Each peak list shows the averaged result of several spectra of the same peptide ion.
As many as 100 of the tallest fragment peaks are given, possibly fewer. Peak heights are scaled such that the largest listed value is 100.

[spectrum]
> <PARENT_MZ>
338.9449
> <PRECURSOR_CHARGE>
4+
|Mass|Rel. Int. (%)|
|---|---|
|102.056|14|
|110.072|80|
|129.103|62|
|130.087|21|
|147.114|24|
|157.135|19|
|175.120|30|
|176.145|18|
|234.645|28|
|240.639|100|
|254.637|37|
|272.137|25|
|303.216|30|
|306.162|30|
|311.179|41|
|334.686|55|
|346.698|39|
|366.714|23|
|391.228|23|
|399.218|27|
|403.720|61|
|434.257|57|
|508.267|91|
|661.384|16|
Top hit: DRVHLANIMRK
Match confidence: 0.99
Other contenders: n/a
Molecular formula: C57H101N21O15S; Calculated mass: 1351.7507 Da; Backbone bonds with an ion: 8 of 10; Taxon: Escherichia coli; Residues whose order the peaks leave open: D1-R2, V3-H4
Fragment matches:
147.114  y1
303.216  y2
434.257  y3
661.384  y5
366.714  y6²⁺
272.137  b2
508.267  b4
254.637  b4²⁺
311.179  b5²⁺
346.698  b6²⁺
403.720  b7²⁺
129.103  y1-H2O
130.087  y1-NH3
110.072  immonium H

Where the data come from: Organism: Escherichia coli. How were the ions fragmented? By HCD.